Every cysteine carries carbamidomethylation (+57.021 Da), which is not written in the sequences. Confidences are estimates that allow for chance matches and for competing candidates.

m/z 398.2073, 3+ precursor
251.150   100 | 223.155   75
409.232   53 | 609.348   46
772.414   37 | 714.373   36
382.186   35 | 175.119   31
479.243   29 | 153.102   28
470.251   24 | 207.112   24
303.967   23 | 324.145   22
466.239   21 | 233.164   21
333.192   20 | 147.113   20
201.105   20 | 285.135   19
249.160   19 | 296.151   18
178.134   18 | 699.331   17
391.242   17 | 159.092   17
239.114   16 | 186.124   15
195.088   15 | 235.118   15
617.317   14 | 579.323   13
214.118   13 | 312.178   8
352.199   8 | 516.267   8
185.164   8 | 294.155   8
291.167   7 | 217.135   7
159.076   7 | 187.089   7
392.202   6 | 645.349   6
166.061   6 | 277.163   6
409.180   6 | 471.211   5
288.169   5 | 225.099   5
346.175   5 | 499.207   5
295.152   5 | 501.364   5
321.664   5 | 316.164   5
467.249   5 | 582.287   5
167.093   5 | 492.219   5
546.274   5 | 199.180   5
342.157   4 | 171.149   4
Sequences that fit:
#1 HLPMPFHWK | confident
Monoisotopic mass: 1191.6012 Da
Precursor mass error: -0.9 ppm
Share of listed intensity explained: 36%
Bonds covered: 6 of 8
Species: Homo sapiens
Observed mass: 1191.600 Da
Stretches of unproven order: H1-L2, P3-M4
Ions assigned: y1+ (147.113), immonium W (159.092), a2+ (223.155), b2+ (251.150), y2-NH3+ (316.164), y2+ (333.192), internal PFH (382.186), prec-H2O+++ (392.202), y3+ (470.251), internal FHW (471.211), b4+ (479.243), y4+ (617.317), y5+ (714.373)

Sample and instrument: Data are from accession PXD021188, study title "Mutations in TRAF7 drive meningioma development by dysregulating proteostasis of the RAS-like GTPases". Sample organism: Homo sapiens. Conditions of this sample: material: primary meningeal cells; extract: tryptic digest, total proteome. The protease here was trypsin. The instrument was Q Exactive HF.